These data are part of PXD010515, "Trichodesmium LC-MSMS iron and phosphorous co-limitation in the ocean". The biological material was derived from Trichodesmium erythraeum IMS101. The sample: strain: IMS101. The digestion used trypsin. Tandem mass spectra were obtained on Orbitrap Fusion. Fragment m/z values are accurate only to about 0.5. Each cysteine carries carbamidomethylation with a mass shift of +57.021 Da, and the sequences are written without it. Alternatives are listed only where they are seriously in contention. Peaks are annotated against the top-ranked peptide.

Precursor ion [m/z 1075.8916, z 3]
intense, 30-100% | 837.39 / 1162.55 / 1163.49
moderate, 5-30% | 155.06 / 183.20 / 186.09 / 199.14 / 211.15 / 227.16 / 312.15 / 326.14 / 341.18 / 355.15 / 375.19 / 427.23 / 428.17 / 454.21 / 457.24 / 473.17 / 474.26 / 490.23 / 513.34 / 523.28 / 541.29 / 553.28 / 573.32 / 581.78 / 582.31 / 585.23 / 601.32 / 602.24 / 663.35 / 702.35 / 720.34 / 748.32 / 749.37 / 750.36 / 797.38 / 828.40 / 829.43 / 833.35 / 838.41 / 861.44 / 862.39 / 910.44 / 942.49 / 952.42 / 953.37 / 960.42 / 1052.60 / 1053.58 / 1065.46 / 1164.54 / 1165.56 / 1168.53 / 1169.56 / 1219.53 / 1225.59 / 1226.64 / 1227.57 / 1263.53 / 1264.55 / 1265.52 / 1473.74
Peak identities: a2 199.14; b2 227.16; y3 375.19; b10²⁺ 513.34; y5-H2O or y10²⁺ 585.23; b8-H2O 797.38; y7 828.40; b9-H2O 910.44; y8 942.49; y18²⁺ 1052.60; y10 1168.53; y10+i 1169.56; y11 1225.59; y11+i 1226.64
Proposed peptides:
- LIDDVTGTLPPYDQFIVLGPENPQEVVEK | 0.90
Modifications: none
Calculated mass: 3224.6493 Da
Explained intensity: 19%
Cleavages seen: 8 of 28
Source protein: F420-0:Gamma-glutamyl ligase (Tery_4381, Q10WK3)
Observed mass: 3224.653 Da
Residues whose order the peaks leave open: D3-P10, Y12-L18, P20-E21, P23-V26, V27-K29